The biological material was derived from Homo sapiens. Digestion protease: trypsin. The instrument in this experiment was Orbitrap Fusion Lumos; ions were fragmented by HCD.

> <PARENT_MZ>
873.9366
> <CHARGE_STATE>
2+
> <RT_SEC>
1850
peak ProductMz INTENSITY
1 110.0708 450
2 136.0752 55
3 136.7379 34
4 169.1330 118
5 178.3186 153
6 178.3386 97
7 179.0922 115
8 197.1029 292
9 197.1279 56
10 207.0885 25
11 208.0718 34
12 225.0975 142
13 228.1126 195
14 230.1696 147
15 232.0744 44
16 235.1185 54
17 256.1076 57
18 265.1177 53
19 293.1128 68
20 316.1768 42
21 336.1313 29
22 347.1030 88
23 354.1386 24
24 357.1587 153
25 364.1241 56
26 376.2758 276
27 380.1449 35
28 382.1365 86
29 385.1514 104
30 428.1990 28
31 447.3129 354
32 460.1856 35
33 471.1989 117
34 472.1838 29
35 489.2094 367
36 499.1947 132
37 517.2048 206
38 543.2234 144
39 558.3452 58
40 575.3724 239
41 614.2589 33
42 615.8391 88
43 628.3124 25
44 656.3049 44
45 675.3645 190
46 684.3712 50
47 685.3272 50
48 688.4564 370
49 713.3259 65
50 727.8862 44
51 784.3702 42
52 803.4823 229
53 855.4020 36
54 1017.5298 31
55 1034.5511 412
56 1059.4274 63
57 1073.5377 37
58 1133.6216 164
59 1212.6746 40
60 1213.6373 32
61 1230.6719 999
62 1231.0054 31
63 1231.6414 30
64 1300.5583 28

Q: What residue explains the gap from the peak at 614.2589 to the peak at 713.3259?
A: Between the peaks lies a gap of 99.0670, matching valine (V), for which the residue mass is 99.0684.

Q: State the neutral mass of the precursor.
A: Applying (m/z − 1.00728) × 2 yields 1745.859 Da.

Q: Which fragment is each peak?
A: 376.2758 = y1, 447.3129 = y2, 575.3724 = y3, 688.4564 = y4, 803.4823 = y5, 1034.5511 = y7, 1133.6216 = y8, 1230.6719 = y9, 615.8391 = y9++, 684.3712 = y10++, 727.8862 = y11++, 293.1128 = b2, 380.1449 = b3, 517.2048 = b4, 614.2589 = b5, 713.3259 = b6, 1059.4274 = b9, 1300.5583 = b11, 558.3452 = y3-NH3, 1017.5298 = y7-NH3, 1213.6373 = y9-NH3, 675.3645 = y10-H2O++, 499.1947 = b4-H2O, 265.1177 = a2, 489.2094 = a4, 685.3272 = a6, 169.1330 = internal-PV-CO, 197.1029 = internal-SH-CO, 197.1279 = internal-PV, 207.0885 = internal-SH-H2O, 225.0975 = internal-SH, 232.0744 = internal-C(cam)A, 235.1185 = internal-HP, 336.1313 = internal-ESH-H2O, 347.1030 = internal-C(cam)AD, 354.1386 = internal-ESH, 357.1587 = internal-PVC(cam), 428.1990 = internal-PVC(cam)A, 460.1856 = internal-C(cam)ADL, 543.2234 = internal-PVC(cam)AD, 656.3049 = internal-PVC(cam)ADL, 110.0708 = imm. H, 136.0752 = imm. Y, 230.1696 = whole tag

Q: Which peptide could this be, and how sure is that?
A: YESHPVC(cam)ADLQAK(tmt)
Match confidence: confident